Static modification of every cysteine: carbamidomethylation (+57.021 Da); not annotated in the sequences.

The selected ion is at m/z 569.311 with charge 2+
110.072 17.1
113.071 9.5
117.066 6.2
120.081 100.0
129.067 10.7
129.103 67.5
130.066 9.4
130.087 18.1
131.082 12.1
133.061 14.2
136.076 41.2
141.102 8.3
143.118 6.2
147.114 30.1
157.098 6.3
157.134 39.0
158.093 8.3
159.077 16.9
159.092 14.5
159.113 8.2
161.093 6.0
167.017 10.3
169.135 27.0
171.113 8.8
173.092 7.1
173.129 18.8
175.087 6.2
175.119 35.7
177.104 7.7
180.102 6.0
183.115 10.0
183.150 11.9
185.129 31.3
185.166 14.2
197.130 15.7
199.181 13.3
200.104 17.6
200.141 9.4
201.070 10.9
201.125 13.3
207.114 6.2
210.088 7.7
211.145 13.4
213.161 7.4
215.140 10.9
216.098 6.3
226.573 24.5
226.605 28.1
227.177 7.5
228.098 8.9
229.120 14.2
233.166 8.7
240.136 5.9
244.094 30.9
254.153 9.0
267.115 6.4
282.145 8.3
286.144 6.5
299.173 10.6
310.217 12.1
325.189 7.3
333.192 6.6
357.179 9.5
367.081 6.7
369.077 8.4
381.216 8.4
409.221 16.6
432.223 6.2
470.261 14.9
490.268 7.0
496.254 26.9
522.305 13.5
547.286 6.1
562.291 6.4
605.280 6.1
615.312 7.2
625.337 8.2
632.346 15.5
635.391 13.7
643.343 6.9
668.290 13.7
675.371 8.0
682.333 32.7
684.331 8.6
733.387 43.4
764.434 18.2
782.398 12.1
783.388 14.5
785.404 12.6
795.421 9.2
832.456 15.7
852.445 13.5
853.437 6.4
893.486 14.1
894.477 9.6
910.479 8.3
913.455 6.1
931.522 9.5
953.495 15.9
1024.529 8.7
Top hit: LATGLWYTGR
Confidence in the match: 99%
Monoisotopic mass: 1136.5978 Da
Share of listed intensity explained: 20%
Bonds covered: 8 of 9
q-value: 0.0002
Matched peaks: {"136.076": "imm Y", "157.134": "a2", "158.093": "y1-NH3", "159.092": "imm W", "175.119": "y1", "185.129": "b2", "325.189": "b4-H2O", "333.192": "y3", "496.254": "y4", "682.333": "y5", "795.421": "y6", "852.445": "y7", "953.495": "y8", "1024.529": "y9"}

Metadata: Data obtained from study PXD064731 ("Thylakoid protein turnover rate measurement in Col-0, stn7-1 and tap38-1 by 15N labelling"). The sample comes from Arabidopsis thaliana. Sample conditions: strain: Col-0; genotype: wild type; treatment: 15N metabolic labelling. Digestion of the proteins employed trypsin. Precursors were fragmented using HCD; instrument: Orbitrap Exploris 240.